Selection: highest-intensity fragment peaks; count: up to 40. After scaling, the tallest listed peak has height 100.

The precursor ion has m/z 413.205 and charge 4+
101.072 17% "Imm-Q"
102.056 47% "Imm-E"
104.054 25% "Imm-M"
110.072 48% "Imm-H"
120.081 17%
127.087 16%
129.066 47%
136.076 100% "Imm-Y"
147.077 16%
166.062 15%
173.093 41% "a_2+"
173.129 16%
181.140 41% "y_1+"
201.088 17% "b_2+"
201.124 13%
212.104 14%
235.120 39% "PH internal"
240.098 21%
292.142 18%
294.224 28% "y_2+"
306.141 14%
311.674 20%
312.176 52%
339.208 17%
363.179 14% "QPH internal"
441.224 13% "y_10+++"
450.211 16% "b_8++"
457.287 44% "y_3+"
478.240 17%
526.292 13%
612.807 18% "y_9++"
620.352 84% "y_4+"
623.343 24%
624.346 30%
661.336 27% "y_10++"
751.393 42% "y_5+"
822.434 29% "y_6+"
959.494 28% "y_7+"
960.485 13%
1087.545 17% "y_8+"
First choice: AEQPHQHAMYYLR[Label:13C(6)] (confident)
Formula: C67[13C]6H106N22O20S; Theoretical neutral mass: 1648.7876 Da; Matched intensity: 65%; Cleavages seen: 11 of 12; Protein's organism: Homo sapiens; Observed mass: 1648.791 Da

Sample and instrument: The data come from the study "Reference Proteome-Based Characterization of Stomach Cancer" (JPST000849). Sampled organism(s): Homo sapiens. Recorded for this sample: strain: SNU-16; material: cells; health: stomach cancer; fraction: fraction 6. Proteins were digested with trypsin. Tandem mass spectra were obtained on Q Exactive by means of HCD fragmentation.